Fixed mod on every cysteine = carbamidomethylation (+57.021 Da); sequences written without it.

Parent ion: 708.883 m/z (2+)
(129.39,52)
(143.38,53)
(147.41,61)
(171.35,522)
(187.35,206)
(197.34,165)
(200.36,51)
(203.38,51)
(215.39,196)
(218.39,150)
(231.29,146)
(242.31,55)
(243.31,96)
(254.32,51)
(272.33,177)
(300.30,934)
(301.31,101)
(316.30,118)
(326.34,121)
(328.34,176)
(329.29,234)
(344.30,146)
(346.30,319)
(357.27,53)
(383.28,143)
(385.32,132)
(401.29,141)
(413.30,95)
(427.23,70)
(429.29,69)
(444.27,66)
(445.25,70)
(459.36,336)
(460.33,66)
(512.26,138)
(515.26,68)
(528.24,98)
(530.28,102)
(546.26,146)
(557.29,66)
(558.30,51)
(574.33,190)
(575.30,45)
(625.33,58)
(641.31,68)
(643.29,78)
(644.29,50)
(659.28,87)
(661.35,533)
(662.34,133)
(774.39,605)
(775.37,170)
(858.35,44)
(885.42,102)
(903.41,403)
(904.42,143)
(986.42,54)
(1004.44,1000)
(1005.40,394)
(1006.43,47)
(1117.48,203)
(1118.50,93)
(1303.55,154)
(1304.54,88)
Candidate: IGEITELSDIQAK (near certain)
Formula: C61H105N15O23
Calculated mass: 1415.7508 Da
Explained intensity: 70%
Protein: S-adenosylmethionine synthase (metK, Q10VU5)
Position in protein: 205-217
Protein's organism: Trichodesmium erythraeum
Precursor neutral mass: 1415.751 Da
What each peak is: 171.35 b2 | 218.39 y2 | 272.33 a3 | 300.30 b3 | 328.34 y3-H2O | 329.29 y3-NH3 | 346.30 y3 | 385.32 a4 | 413.30 b4 | 459.36 y4 | 460.33 y4 iso1 | 557.29 y5-NH3 | 574.33 y5 | 575.30 y5 iso1 | 625.33 b6-H2O | 661.35 y6 | 662.34 y6 iso1 | 774.39 y7 | 775.37 y7 iso1 | 885.42 y8-H2O | 903.41 y8 | 904.42 y8 iso1 | 986.42 y9-H2O | 1004.44 y9 | 1005.40 y9 iso1 | 1117.48 y10 | 1118.50 y10 iso1 | 1303.55 y12 | 1304.54 y12 iso1

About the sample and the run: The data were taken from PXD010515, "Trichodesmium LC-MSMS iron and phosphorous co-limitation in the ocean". The sample comes from Trichodesmium erythraeum IMS101. The sample: strain: IMS101. The protease used was trypsin. The instrument was Orbitrap Fusion. Fragment tolerance: 0.5 m/z.